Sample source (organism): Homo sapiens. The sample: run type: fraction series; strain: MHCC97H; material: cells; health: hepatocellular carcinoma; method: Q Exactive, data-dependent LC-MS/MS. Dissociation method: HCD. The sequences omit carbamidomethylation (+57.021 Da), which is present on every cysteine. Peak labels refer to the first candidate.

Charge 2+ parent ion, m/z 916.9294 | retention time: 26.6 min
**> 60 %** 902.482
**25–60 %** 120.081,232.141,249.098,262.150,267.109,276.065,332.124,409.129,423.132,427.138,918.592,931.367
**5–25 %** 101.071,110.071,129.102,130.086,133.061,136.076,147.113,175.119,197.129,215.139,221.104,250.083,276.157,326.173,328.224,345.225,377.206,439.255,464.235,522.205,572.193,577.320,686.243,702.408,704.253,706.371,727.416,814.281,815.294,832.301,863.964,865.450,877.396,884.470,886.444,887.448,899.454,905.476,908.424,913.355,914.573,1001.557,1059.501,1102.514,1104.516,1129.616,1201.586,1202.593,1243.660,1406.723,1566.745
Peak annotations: y1 +K (147.113), y2 +E (276.157), y3 +T (377.206), y4 +S (464.235), y5 +L (577.320), y6 +E (706.371), y8 +PV (902.482), y9 +V (1001.557), y10 +Q (1129.616), y11 +N (1243.660), y12 +Y (1406.723), y13 +C (1566.745), b2 +EH (267.109), b3 +C (427.138), b5 +YN (704.253), b6 +Q (832.301), b7 +V (931.367), y1-H2O (129.102), y1-NH3 (130.086), y8-H2O (884.470), b2-H2O (249.098), b3-H2O (409.129), b4-H2O (572.193), b5-H2O (686.243), b6-H2O (814.281), b7-H2O (913.355), p-NH3²⁺ (908.424), internal VP (197.129), internal PVE (326.173), internal PVEL (439.255), Q immonium (101.071), H immonium (110.071), Y immonium (136.076)
Putative IDs:
1) EHCYNQVPVELSTEK [99%]
Modifications: only the fixed ones | Matched intensity: 55% | Bonds covered: 12 of 14 | Protein match: Bifunctional 3'-5' exonuclease/ATP-dependent helicase WRN (WRN, Q14191) | Location: 1088-1102 | Species: Homo sapiens | Observed mass: 1831.844 Da | Residues the ladder does not order: E1-H2, P8-V9